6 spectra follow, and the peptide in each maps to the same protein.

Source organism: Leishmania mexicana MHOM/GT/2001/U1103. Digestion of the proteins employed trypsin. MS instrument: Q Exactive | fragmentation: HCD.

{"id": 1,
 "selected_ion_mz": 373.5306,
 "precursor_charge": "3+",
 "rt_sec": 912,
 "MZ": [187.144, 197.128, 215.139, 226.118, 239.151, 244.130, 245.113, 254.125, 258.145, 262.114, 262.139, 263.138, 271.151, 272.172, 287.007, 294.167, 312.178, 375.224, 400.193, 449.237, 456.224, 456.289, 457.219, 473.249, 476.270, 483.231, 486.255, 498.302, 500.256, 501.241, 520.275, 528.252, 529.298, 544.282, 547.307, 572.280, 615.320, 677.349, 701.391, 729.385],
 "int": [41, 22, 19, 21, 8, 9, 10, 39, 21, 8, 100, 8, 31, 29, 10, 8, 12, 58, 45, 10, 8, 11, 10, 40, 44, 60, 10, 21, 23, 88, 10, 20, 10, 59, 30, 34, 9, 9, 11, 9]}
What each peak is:
* 262.14 = y2 +DK
* 375.22 = y3 +L
* 476.27 = y4 +T
* 547.31 = y5 +A
* 271.15 = b2 +NR
* 400.19 = b3 +E
* 501.24 = b4 +T
* 572.28 = b5 +A
* 244.13 = y2-H2O
* 245.11 = y2-NH3
* 529.30 = y5-H2O
* 254.13 = b2-NH3
* 483.23 = b4-H2O
* 473.25 = a4
* 544.28 = a5
* 187.14 = internal TL-CO
* 197.13 = internal TL-H2O
* 215.14 = internal TL
Peptide: NRETAATLDK
Est. probability: 99%

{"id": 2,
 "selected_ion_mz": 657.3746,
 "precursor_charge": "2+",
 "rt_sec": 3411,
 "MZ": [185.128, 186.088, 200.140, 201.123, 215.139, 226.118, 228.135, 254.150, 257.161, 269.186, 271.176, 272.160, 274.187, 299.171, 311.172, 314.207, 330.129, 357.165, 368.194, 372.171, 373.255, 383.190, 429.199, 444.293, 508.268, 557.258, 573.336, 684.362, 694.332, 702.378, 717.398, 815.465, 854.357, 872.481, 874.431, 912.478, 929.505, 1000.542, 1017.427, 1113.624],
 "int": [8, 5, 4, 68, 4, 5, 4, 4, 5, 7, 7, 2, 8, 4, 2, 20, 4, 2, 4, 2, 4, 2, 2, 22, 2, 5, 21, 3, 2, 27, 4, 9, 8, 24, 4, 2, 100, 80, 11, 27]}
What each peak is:
* 274.19 = y2 +VR
* 373.26 = y3 +V
* 444.29 = y4 +A
* 573.34 = y5 +E
* 702.38 = y6 +E
* 815.47 = y7 +L
* 872.48 = y8 +G
* 929.51 = y9 +G
* 1000.54 = y10 +A
* 1113.62 = y11 +L
* 201.12 = b2 +SL
* 314.21 = b3 +L
* 257.16 = y2-NH3
* 684.36 = y6-H2O
* 912.48 = y9-NH3
* 185.13 = internal LA
* 228.14 = internal GGL
* 330.13 = internal EEA
* 429.20 = internal GLEE
Peptide: SLLAGGLEEAVVR
Est. probability: 99%
Likely also present: GGALYC[Carbamidomethyl]GEWFR (2+, m/z 658.30): b3 186.09, b4 299.17, y3 508.27, y5 694.33, y6 854.36, y7 1017.43

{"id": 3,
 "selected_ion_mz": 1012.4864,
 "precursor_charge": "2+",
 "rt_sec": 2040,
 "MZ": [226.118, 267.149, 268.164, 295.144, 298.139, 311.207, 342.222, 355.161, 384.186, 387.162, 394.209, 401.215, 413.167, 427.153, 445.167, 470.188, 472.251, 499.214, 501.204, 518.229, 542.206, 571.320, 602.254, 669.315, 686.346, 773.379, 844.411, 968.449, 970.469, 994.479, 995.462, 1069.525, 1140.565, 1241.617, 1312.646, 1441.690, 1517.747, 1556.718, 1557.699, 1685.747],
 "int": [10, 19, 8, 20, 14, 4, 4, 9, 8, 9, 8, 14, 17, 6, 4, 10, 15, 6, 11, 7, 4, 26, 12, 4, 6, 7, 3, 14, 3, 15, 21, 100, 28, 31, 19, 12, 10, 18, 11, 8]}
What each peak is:
* 401.22 = y3 +PER
* 472.25 = y4 +A
* 571.32 = y5 +V
* 686.35 = y6 +D
* 773.38 = y7 +S
* 844.41 = y8 +A
* 1069.53 = y10 +PQ
* 1140.57 = y11 +A
* 1241.62 = y12 +T
* 1312.65 = y13 +A
* 1441.69 = y14 +E
* 1556.72 = y15 +D
* 1685.75 = y16 +E
* 268.16 = b3 +LGP
* 384.19 = y3-NH3
* 669.32 = y6-NH3
* 226.12 = internal PQ
* 298.14 = internal PAE
* 355.16 = internal GPAE
* 413.17 = internal PAED
* 499.21 = internal PQASD
* 542.21 = internal PAEDE
Peptide: LGPAEDEATAPQASDVAPER
Est. probability: 99%

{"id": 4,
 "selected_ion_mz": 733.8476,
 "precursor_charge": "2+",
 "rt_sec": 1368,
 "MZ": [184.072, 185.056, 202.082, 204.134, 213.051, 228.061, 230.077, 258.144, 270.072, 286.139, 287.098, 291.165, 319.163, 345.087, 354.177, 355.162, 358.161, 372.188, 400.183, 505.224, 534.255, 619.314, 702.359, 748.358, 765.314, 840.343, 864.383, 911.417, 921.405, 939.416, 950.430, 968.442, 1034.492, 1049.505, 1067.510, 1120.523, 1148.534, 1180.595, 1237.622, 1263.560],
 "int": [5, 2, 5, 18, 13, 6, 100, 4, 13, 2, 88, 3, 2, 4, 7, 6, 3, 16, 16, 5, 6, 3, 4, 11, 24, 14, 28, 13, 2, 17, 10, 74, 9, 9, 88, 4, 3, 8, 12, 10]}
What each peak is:
* 204.13 = y2 +GK
* 319.16 = y3 +D
* 505.22 = y5 +GE
* 748.36 = y7 +SR
* 911.42 = y8 +Y
* 968.44 = y9 +G
* 1067.51 = y10 +V
* 534.26 = y10²⁺
* 1180.60 = y11 +I
* 1237.62 = y12 +G
* 619.31 = y12²⁺
* 230.08 = b2 +ND
* 287.10 = b3 +G
* 400.18 = b4 +I
* 1148.53 = b11
* 1263.56 = b12 +D
* 950.43 = y9-H2O
* 1049.51 = y10-H2O
* 213.05 = b2-NH3
* 270.07 = b3-NH3
* 202.08 = a2
* 372.19 = a4
* 286.14 = internal DGI
Peptide: NDGIVGYSRGEDGK
Est. probability: 99%

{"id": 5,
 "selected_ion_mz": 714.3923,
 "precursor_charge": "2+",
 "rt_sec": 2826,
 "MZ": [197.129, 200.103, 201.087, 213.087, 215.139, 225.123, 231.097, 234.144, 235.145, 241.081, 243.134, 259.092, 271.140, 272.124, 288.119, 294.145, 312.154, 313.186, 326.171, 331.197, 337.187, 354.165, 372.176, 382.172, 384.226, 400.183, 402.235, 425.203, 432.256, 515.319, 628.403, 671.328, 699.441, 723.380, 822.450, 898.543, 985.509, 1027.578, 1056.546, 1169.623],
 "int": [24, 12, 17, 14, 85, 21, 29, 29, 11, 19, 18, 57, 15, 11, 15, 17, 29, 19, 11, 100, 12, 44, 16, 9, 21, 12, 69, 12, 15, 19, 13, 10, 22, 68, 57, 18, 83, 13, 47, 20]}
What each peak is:
* 234.14 = y2 +SK
* 331.20 = y3 +P
* 402.24 = y4 +A
* 515.32 = y5 +I
* 628.40 = y6 +L
* 699.44 = y7 +A
* 898.54 = y9 +AQ
* 1027.58 = y10 +E
* 243.13 = b2 +EL
* 313.19 = y3-H2O
* 384.23 = y4-H2O
* 225.12 = b2-H2O
* 312.15 = b3-H2O
* 215.14 = a2
* 200.10 = internal AQ
* 201.09 = internal AE
* 271.14 = internal AQA
* 272.12 = internal AEA
* 288.12 = internal SAE
* 400.18 = internal AEAQ
Peptide: ELSAEAQALIAPSK
Est. probability: 99%
Likely also present: EELAYVYQGSIR (2+, m/z 714.36): b2 259.09, b3 372.18, y4 432.26, y6 723.38, y7 822.45, y8 985.51, y9 1056.55

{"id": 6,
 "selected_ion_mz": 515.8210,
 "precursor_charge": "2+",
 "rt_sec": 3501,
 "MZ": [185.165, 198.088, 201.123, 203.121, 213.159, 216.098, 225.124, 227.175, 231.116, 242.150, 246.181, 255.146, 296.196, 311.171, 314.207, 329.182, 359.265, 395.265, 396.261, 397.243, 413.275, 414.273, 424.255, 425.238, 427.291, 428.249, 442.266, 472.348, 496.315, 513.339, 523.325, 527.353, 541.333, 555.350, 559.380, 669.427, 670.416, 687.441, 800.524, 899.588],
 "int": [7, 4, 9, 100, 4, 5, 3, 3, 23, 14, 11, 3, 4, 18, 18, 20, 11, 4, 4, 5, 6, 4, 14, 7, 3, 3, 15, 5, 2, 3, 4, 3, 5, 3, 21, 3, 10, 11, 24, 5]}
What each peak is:
* 246.18 = y2 +VK
* 359.27 = y3 +L
* 472.35 = y4 +L
* 559.38 = y5 +S
* 687.44 = y6 +Q
* 800.52 = y7 +L
* 899.59 = y8 +V
* 231.12 = b2 +MV
* 669.43 = y6-H2O
* 670.42 = y6-NH3
* 203.12 = a2
* 185.17 = internal VL-CO
* 198.09 = internal QS-H2O
* 201.12 = internal SL
* 213.16 = internal VL
* 216.10 = internal QS
* 227.18 = internal LL
* 242.15 = internal LQ
* 296.20 = internal SLL-H2O
* 311.17 = internal LQS-H2O
* 314.21 = internal SLL
* 329.18 = internal LQS
* 413.28 = internal SLLV
* 428.25 = internal VLQS
* 442.27 = internal LQSL
Peptide: MVLQSLLVK
Est. probability: 99%

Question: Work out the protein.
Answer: Cilia- and flagella-associated protein 43 (LMXM_30_3150, E9B2B6).

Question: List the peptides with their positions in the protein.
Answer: SLLAGGLEEAVVR (148-160), NDGIVGYSRGEDGK (166-179), LGPAEDEATAPQASDVAPER (656-675), MVLQSLLVK (843-851), ELSAEAQALIAPSK (921-934), NRETAATLDK (1024-1033).

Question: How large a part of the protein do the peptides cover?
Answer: Out of 1469 residues, 80; that is 5%.